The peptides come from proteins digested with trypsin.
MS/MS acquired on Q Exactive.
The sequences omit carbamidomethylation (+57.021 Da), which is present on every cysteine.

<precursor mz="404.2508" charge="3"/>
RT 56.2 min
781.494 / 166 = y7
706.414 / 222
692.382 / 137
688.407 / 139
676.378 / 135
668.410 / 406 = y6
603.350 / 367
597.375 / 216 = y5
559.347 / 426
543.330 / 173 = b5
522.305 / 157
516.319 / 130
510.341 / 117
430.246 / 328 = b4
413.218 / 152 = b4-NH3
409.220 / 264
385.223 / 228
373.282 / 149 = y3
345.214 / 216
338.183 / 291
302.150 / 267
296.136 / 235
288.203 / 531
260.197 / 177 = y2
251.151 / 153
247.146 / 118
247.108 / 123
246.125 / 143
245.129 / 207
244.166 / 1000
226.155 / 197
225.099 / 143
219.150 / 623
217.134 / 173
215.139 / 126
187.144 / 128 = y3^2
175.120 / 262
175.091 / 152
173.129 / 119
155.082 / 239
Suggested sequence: KGPFIAAH[Oxidation]LLK
How sure: very low
Other contenders: EKSRLSHLIK - very low
The evidence is split between these peptides.
Precursor neutral mass: 1209.731 Da